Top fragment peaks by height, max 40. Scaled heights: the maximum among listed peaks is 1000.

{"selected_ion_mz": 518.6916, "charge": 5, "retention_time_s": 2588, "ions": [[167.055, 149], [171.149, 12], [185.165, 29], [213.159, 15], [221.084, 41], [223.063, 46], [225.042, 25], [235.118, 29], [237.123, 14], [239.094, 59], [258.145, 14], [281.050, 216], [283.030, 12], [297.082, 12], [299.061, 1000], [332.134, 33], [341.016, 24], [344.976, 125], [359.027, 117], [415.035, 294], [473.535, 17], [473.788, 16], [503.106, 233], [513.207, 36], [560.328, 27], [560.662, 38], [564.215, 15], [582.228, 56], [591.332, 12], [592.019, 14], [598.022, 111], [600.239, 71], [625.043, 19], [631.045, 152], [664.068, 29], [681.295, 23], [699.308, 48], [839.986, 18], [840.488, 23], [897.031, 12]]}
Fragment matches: {"591.33": "y5", "839.99": "y14 2+", "560.33": "y14 3+", "598.02": "y15 3+ +L", "631.05": "y16 3+ +V", "664.07": "y17 3+ +V", "235.12": "b2 +HP", "513.21": "b4 +DY", "600.24": "b5 +S", "699.31": "b6 +V", "258.15": "y2-H2O", "332.13": "b3-H2O", "582.23": "b5-H2O", "681.30": "b6-H2O", "560.66": "y14 3+ M+1", "840.49": "y14 2+ M+1"}
Potential peptides:
1. HPDYSVVLLLRLAKTYETTLEK [probable, 90%]
Modified residues: none; Molecular formula: C119H193N29O35; Mass error: +0.1 ppm; Neutral mass: 2588.422 Da

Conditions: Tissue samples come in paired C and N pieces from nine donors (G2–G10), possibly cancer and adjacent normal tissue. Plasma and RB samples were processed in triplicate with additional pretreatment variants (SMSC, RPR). Sample details: material: plasma. The protease used was trypsin. The method of fragmentation was HCD.